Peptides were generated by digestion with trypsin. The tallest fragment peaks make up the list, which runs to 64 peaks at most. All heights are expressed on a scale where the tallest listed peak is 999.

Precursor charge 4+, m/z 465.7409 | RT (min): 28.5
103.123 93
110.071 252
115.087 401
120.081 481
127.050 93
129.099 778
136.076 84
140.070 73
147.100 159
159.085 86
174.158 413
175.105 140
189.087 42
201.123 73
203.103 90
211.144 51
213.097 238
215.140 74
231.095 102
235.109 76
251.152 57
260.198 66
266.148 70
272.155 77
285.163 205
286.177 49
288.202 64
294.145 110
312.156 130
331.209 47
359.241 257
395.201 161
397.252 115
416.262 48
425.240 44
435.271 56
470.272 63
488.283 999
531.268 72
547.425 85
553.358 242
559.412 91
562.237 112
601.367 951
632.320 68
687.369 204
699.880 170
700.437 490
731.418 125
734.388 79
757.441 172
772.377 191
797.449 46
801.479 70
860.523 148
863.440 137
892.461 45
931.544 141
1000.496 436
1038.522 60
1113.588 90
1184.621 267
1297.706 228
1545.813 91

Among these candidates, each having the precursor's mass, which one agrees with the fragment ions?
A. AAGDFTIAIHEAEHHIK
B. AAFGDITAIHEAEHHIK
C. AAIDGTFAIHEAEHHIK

Option A. For the b and y ions, the match counts are 10 for A, 8 for B and 7 for C.

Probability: 99%
Peak labels: [(260.198, "y2"), (397.252, "y3"), (734.388, "y6"), (863.440, "y7"), (1000.496, "y8"), (1113.588, "y9"), (1184.621, "y10"), (1297.706, "y11"), (699.880, "y12^2"), (1545.813, "y13"), (115.087, "a2"), (286.177, "int TIA"), (435.271, "int IAIH"), (110.071, "imm(H)"), (120.081, "imm(F)")]
Likely also present: ETVIEALR (2+), giving y2 288.202, y3 359.241, y4 488.283, y5 601.367, y6 700.437